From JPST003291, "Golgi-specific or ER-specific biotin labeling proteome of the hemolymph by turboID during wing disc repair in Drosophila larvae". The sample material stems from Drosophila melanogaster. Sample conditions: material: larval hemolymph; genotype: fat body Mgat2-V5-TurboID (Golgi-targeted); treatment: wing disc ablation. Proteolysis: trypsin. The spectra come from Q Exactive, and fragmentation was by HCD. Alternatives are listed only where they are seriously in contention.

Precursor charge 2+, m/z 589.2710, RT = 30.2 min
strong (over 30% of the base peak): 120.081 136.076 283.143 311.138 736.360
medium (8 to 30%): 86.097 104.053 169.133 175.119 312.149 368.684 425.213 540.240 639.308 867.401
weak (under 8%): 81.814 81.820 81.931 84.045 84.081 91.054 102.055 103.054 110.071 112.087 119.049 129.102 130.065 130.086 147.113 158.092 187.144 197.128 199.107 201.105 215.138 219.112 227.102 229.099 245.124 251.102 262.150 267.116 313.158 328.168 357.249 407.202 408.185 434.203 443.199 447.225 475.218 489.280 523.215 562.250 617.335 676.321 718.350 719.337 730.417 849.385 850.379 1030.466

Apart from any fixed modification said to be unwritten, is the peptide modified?
No, nothing to report.

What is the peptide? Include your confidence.
FYMPVDYSR [0.99]

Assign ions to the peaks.
104.053 (Imm-M) | 112.087 (Imm-R-NH3) | 120.081 (Imm-F) | 136.076 (Imm-Y) | 158.092 (y1-NH3) | 169.133 (int. PV-CO) | 175.119 (y1) | 197.128 (int. PV) | 201.105 (int. MP-CO) | 229.099 (int. MP) | 245.124 (y2-NH3) | 251.102 (int. YS) | 262.150 (y2) | 283.143 (a2) | 311.138 (b2) | 328.168 (int. MPV) | 368.684 (y6++) | 407.202 (y3-H2O) | 408.185 (y3-NH3) | 425.213 (y3) | 434.203 (y7++) | 475.218 (int. PVDY) | 523.215 (y4-NH3) | 540.240 (y4) | 562.250 (int. PVDYS) | 639.308 (y5) | 718.350 (y6-H2O) | 719.337 (y6-NH3) | 736.360 (y6) | 849.385 (y7-H2O) | 850.379 (y7-NH3) | 867.401 (y7) | 1030.466 (y8)

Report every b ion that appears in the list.
b2.